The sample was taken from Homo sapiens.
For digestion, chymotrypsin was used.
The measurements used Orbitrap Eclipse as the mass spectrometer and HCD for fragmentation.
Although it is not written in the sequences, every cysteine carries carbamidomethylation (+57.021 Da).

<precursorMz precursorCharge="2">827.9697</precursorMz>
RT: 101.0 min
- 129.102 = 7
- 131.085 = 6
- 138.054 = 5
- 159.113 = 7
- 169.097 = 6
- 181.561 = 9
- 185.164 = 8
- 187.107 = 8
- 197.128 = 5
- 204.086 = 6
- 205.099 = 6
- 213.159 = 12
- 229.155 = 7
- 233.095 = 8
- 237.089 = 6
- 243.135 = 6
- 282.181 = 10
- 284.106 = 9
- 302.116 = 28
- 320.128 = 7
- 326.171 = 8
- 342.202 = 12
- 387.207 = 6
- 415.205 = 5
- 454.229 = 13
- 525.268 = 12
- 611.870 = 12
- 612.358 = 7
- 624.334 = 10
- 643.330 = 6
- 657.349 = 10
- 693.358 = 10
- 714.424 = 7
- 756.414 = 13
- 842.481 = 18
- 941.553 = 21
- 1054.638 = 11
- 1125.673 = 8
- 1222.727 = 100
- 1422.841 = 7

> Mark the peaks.
1222.73: y11, 302.12: b3-H2O, 941.55: y8, 842.48: y7, 611.87: y11^2, 213.16: internal LV, 1054.64: y9, 282.18: internal LPA, 1125.67: y10, 233.10: b2, 185.16: internal LV-CO, 320.13: b3, 1422.84: y13, 714.42: y6, 205.10: a2, 169.10: internal PA, 415.21: b4-H2O

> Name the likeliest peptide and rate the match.
MTSLPALVQQQGRLL (confidence 99%)

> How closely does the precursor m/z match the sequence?
m/z calculated: 827.9691. Resulting error: +0.7 ppm.

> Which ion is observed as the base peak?
m/z 1222.727 is assigned as y11, that is, the last 11 residues (PALVQQQGRLL), charge 1+.